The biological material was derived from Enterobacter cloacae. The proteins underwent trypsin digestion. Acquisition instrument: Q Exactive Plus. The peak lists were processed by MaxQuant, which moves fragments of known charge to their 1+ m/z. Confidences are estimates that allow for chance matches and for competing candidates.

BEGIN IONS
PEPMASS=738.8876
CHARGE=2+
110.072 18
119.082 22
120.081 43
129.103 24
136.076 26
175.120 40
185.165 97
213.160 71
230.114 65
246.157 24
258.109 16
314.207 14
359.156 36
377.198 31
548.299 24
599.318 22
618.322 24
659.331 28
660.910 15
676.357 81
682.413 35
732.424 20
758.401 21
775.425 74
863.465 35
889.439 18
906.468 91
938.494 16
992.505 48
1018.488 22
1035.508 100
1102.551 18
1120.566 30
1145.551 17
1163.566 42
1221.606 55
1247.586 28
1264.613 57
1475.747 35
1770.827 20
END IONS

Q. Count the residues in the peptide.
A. 12 residues in total.

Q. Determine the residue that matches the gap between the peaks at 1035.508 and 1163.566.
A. A difference of 128.058 is observed; it matches glutamine (Q), residue mass 128.059.

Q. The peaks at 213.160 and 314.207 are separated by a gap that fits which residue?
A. The distance between the peaks is 101.047, which fits the residue mass of threonine (T), 101.048.

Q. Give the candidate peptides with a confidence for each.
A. VLTQEMVQK(+43.01)MAR
Reliability: probable, 90%

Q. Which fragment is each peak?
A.
ion	m/z
y1	175.120
a2	185.165
b2	213.160
internal-TQ	230.114
y2	246.157
internal-QE	258.109
b3	314.207
internal-TQE	359.156
y3	377.198
y4	548.299
y5-17	659.331
y5	676.357
y6-17	758.401
y6	775.425
y7-17	889.439
y7	906.468
y8-17	1018.488
y8	1035.508
y9-18	1145.551
y9	1163.566
y10-17	1247.586
y10	1264.613

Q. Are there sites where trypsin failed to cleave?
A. Missed sites: 0.

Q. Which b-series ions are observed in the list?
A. b2 and b3.

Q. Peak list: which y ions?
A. y1, y2, y3, y4, y5, y6, y7, y8, y9 and y10.